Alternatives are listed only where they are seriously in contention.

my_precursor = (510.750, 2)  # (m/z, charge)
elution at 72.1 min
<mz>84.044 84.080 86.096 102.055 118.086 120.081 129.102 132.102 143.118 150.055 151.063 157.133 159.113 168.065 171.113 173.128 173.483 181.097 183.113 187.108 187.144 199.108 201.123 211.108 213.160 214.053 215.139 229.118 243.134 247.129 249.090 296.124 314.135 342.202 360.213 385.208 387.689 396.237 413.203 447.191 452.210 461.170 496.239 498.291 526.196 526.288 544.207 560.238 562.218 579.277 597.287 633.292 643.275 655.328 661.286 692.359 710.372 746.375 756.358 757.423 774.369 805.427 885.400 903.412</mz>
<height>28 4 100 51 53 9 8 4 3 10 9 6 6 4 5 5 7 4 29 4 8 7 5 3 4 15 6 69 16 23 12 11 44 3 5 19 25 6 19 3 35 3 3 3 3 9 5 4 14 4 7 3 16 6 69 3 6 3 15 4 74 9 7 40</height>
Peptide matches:
#1 TM[Oxidation]PTDVLEV, 0.99
PTMs: oxidation on M2
Chemical formula: C43H73N9O17S
Bonds covered: 6 of 8
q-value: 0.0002
Species: Homo sapiens
Stretches of unproven order: T1-M2, P3-T4
Assignments: 84.044 -> Imm-E-H2O, 86.096 -> Imm-L/I, 102.055 -> Imm-E, 118.086 -> y(1), 171.113 -> internal-PT-CO, 181.097 -> internal-PT-H2O, 199.108 -> internal-PT, 213.160 -> internal-VL, 215.139 -> internal-LE-CO, 229.118 -> y(2)-H2O, 243.134 -> internal-LE, 247.129 -> y(2), 249.090 -> b(2), 296.124 -> internal-PTD-H2O, 314.135 -> internal-PTD, 342.202 -> y(3)-H2O, 360.213 -> y(3), 413.203 -> internal-PTDV, 447.191 -> b(4), 461.170 -> internal-M[Oxidation]PTD, 526.288 -> internal-PTDVL, 544.207 -> b(5)-H2O, 562.218 -> b(5), 597.287 -> b(6)-CH4SO, 633.292 -> a(6), 643.275 -> b(6)-H2O, 655.328 -> internal-PTDVLE, 661.286 -> b(6), 710.372 -> b(7)-CH4SO, 746.375 -> a(7), 756.358 -> b(7)-H2O, 774.369 -> b(7), 885.400 -> b(8)-H2O, 903.412 -> b(8)

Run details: Sample organism: Homo sapiens. The experiment did not involve protease digestion of the sample. Mass spectrometer Orbitrap Fusion, fragmentation HCD.